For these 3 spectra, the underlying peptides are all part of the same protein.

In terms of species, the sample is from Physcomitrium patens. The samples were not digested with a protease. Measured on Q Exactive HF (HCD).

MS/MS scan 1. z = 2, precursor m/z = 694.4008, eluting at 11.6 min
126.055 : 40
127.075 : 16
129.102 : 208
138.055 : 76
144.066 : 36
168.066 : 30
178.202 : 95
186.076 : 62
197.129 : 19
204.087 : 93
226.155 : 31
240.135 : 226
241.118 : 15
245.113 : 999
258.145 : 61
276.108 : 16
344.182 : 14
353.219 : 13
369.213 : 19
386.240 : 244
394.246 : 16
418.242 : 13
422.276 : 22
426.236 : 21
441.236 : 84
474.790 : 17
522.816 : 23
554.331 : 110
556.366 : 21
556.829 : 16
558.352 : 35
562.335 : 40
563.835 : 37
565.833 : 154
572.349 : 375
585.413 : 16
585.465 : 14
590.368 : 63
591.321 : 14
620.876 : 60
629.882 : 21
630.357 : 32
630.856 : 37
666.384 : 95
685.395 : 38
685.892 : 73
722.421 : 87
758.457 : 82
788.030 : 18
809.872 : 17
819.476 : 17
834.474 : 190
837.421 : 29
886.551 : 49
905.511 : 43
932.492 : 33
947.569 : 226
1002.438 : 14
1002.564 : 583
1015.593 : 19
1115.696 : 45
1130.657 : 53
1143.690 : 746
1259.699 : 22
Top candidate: KEKPAPAPKPVPE
Estimated confidence: 99%
Other possibilities: none close
Peak identities:
126.055 : 40 = none
127.075 : 16 = none
129.102 : 208 = none
138.055 : 76 = none
144.066 : 36 = none
168.066 : 30 = none
178.202 : 95 = none
186.076 : 62 = none
197.129 : 19 = internal PV
204.087 : 93 = none
226.155 : 31 = internal KP
240.135 : 226 = b2-H2O
241.118 : 15 = b2-NH3
245.113 : 999 = y2
258.145 : 61 = b2
276.108 : 16 = none
344.182 : 14 = y3
353.219 : 13 = none
369.213 : 19 = y7^2
386.240 : 244 = b3
394.246 : 16 = internal KPAP
418.242 : 13 = none
422.276 : 22 = internal PKPV
426.236 : 21 = internal EKPA
441.236 : 84 = y4
474.790 : 17 = none
522.816 : 23 = b10^2
554.331 : 110 = b5
556.366 : 21 = none
556.829 : 16 = y11-H2O^2
558.352 : 35 = none
562.335 : 40 = internal PAPAPK
563.835 : 37 = b11-NH3^2
565.833 : 154 = y11^2
572.349 : 375 = b11^2
585.413 : 16 = none
585.465 : 14 = none
590.368 : 63 = internal PAPKPV
591.321 : 14 = none
620.876 : 60 = b12^2
629.882 : 21 = none
630.357 : 32 = y12^2
630.856 : 37 = y12^2+i
666.384 : 95 = y6
685.395 : 38 = p-H2O^2
685.892 : 73 = p-NH3^2
722.421 : 87 = b7
758.457 : 82 = none
788.030 : 18 = none
809.872 : 17 = none
819.476 : 17 = b8
834.474 : 190 = y8
837.421 : 29 = none
886.551 : 49 = none
905.511 : 43 = y9
932.492 : 33 = none
947.569 : 226 = b9
1002.438 : 14 = none
1002.564 : 583 = y10
1015.593 : 19 = none
1115.696 : 45 = a11
1130.657 : 53 = y11
1143.690 : 746 = b11
1259.699 : 22 = y12

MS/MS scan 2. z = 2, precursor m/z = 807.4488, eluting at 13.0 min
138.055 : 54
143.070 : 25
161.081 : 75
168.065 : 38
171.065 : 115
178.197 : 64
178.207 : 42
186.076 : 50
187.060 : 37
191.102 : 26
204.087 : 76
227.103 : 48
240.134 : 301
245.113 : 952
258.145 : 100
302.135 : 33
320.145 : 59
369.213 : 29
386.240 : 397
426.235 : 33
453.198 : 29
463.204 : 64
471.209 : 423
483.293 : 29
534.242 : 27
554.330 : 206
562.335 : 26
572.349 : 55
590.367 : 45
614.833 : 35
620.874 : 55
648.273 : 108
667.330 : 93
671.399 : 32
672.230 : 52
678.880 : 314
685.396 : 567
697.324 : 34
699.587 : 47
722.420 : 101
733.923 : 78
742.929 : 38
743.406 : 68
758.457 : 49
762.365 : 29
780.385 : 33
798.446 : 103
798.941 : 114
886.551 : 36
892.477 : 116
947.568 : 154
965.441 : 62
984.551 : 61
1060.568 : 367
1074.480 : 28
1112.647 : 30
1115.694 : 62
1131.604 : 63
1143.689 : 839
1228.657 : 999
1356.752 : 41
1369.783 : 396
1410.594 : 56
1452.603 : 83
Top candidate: KEKPAPAPKPVPEPE
Estimated confidence: 99%
Other possibilities: none close
Peak identities:
138.055 : 54 = none
143.070 : 25 = none
161.081 : 75 = none
168.065 : 38 = none
171.065 : 115 = none
178.197 : 64 = none
178.207 : 42 = none
186.076 : 50 = none
187.060 : 37 = none
191.102 : 26 = none
204.087 : 76 = none
227.103 : 48 = y2-H2O
240.134 : 301 = b2-H2O
245.113 : 952 = y2
258.145 : 100 = b2
302.135 : 33 = none
320.145 : 59 = none
369.213 : 29 = b3-NH3
386.240 : 397 = b3
426.235 : 33 = internal EKPA
453.198 : 29 = y4-H2O
463.204 : 64 = none
471.209 : 423 = y4
483.293 : 29 = b4
534.242 : 27 = none
554.330 : 206 = b5
562.335 : 26 = internal PAPAPK
572.349 : 55 = b11^2
590.367 : 45 = internal PAPKPV
614.833 : 35 = y12^2
620.874 : 55 = b12^2
648.273 : 108 = none
667.330 : 93 = y6
671.399 : 32 = none
672.230 : 52 = none
678.880 : 314 = y13^2
685.396 : 567 = b13^2
697.324 : 34 = none
699.587 : 47 = none
722.420 : 101 = b7
733.923 : 78 = b14^2
742.929 : 38 = none
743.406 : 68 = y14^2
758.457 : 49 = none
762.365 : 29 = none
780.385 : 33 = none
798.446 : 103 = p-H2O^2
798.941 : 114 = p-NH3^2
886.551 : 36 = none
892.477 : 116 = y8
947.568 : 154 = b9
965.441 : 62 = none
984.551 : 61 = none
1060.568 : 367 = y10
1074.480 : 28 = none
1112.647 : 30 = none
1115.694 : 62 = a11
1131.604 : 63 = y11
1143.689 : 839 = b11
1228.657 : 999 = y12
1356.752 : 41 = y13
1369.783 : 396 = b13
1410.594 : 56 = none
1452.603 : 83 = none

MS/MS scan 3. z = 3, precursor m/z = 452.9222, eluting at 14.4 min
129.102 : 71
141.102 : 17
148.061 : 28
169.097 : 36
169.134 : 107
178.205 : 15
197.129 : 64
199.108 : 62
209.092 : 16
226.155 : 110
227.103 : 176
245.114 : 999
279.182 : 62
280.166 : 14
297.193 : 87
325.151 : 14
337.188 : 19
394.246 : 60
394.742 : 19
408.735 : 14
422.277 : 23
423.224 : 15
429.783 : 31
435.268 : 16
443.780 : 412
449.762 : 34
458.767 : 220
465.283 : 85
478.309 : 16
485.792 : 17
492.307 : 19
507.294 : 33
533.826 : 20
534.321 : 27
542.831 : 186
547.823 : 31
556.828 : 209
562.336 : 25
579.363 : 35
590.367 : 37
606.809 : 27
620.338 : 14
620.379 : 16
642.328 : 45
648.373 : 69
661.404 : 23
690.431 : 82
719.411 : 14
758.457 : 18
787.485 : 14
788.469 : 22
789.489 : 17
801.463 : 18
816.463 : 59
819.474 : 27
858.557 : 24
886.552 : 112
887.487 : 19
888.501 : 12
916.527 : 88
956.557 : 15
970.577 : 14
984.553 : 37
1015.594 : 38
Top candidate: KPAPAPKPVPEPE
Estimated confidence: 99%
Other possibilities: none close
Peak identities:
129.102 : 71 = none
141.102 : 17 = internal PA-CO
148.061 : 28 = y1
169.097 : 36 = internal PA
169.134 : 107 = internal PV-CO
178.205 : 15 = none
197.129 : 64 = internal PV
199.108 : 62 = none
209.092 : 16 = none
226.155 : 110 = b2
227.103 : 176 = y2-H2O
245.114 : 999 = y2
279.182 : 62 = b3-H2O
280.166 : 14 = b3-NH3
297.193 : 87 = b3
325.151 : 14 = none
337.188 : 19 = internal PAPA
394.246 : 60 = b4
394.742 : 19 = none
408.735 : 14 = none
422.277 : 23 = internal PKPV
423.224 : 15 = internal PVPE
429.783 : 31 = none
435.268 : 16 = b9-NH3^2
443.780 : 412 = b9^2
449.762 : 34 = none
458.767 : 220 = none
465.283 : 85 = b5
478.309 : 16 = none
485.792 : 17 = none
492.307 : 19 = b10^2
507.294 : 33 = none
533.826 : 20 = none
534.321 : 27 = none
542.831 : 186 = none
547.823 : 31 = b11-H2O^2
556.828 : 209 = b11^2
562.336 : 25 = b6
579.363 : 35 = none
590.367 : 37 = internal PAPKPV
606.809 : 27 = none
620.338 : 14 = none
620.379 : 16 = none
642.328 : 45 = none
648.373 : 69 = internal PKPVPE
661.404 : 23 = none
690.431 : 82 = b7
719.411 : 14 = none
758.457 : 18 = none
787.485 : 14 = b8
788.469 : 22 = none
789.489 : 17 = none
801.463 : 18 = none
816.463 : 59 = none
819.474 : 27 = none
858.557 : 24 = a9
886.552 : 112 = b9
887.487 : 19 = none
888.501 : 12 = none
916.527 : 88 = none
956.557 : 15 = none
970.577 : 14 = none
984.553 : 37 = none
1015.594 : 38 = none

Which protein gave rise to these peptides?
EF1Bgamma class glutathione S-transferase (EF1Bgamma4, A9T682).

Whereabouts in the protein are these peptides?
KEKPAPAPKPVPE (240-252), KEKPAPAPKPVPEPE (240-254), KPAPAPKPVPEPE (242-254).

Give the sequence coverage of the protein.
4% of the protein: 15 of 428 residues.